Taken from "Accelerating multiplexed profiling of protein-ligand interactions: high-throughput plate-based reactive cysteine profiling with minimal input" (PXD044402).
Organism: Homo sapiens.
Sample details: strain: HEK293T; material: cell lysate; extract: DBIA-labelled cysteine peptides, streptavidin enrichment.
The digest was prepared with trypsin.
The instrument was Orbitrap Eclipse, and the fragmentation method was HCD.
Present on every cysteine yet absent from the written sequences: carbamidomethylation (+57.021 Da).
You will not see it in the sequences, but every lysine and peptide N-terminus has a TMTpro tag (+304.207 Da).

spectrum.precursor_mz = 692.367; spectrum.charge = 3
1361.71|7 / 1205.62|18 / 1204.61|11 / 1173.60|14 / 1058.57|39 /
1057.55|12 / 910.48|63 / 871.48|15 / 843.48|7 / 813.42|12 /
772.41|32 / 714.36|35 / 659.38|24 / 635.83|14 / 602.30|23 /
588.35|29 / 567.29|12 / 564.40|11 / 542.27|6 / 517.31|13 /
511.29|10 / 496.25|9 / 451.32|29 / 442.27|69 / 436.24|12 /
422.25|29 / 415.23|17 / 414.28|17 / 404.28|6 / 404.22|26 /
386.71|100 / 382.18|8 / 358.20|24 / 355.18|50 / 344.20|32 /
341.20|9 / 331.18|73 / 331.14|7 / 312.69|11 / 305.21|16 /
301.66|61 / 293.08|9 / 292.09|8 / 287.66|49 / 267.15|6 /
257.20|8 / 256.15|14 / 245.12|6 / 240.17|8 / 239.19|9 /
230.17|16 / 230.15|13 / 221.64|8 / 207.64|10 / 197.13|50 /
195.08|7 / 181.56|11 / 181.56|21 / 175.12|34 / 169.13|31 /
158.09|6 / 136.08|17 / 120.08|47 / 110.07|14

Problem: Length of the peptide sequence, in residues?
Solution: It contains 15 residues.

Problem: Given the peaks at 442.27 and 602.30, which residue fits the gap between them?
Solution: The match is cysteine (C) with carbamidomethylation: gap 160.03, residue mass 160.03.

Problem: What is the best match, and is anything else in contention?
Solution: HCLGVFFPVFAYASR
Confidence: almost certain

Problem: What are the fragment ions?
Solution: {"b4^2+": 386.71, "b1": 442.27, "y8": 910.48, "b2^2+": 301.66, "int. PV": 197.13, "immonium F": 120.08, "y6": 714.36, "y1": 175.12, "b4": 772.41, "int. FPV": 344.20, "int. PV-CO": 169.13, "b3^2+": 358.20, "b2": 602.30, "a1": 414.28, "immonium Y": 136.08, "int. PVFA": 415.23, "tag ion": 305.21, "b5": 871.48, "immonium H": 110.07, "y7": 813.42, "y5": 567.29, "y9": 1057.55, "b5^2+": 436.24, "y10": 1204.61, "y4": 496.25, "int. FAY": 382.18, "b1^2+": 221.64, "a5": 843.48, "int. CLG": 331.14, "y1-NH3": 158.09, "y2-NH3": 245.12}

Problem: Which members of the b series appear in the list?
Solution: b1, b2, b3, b4 and b5.

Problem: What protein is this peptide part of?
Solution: Condensin complex subunit 3 (NCAPG, Q9BPX3), residues 750 to 764.